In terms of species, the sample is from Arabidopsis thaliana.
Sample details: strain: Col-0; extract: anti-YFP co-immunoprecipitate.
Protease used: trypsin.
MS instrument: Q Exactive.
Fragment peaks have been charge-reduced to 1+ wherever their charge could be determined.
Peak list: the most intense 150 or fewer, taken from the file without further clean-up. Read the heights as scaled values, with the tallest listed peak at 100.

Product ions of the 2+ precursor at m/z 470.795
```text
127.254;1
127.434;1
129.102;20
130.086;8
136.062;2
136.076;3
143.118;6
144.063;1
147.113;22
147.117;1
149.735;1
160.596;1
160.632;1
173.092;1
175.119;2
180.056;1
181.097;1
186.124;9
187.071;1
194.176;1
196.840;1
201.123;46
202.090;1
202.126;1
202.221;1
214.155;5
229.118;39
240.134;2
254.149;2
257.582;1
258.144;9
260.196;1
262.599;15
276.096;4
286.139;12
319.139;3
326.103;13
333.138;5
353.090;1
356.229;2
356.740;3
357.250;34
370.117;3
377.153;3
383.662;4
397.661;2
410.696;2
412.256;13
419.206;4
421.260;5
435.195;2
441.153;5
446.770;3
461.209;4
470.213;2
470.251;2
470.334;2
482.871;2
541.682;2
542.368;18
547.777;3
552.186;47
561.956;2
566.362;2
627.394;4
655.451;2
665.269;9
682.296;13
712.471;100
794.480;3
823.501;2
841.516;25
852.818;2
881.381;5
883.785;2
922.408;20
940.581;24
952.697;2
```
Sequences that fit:
1. VEGLGKPLK (secure)
Chemical formula: C43H77N11O12 | Cleavages seen: 7 of 8 | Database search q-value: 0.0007 | Order taken from the database: G5-K6
Fragment assignments:
129.10 → y1-H2O
130.09 → y1-NH3
147.11 → y1
186.12 → internal GK
187.07 → internal EG
201.12 → a2
202.13 → a2+i
229.12 → b2
258.14 → a3
260.20 → y2
286.14 → b3
356.23 → internal GLGK
356.74 → y7^2
357.25 → y3
412.26 → y8-H2O^2
421.26 → y8^2
542.37 → y5
655.45 → y6
712.47 → y7
794.48 → b8
823.50 → y8-H2O
841.52 → y8
940.58 → p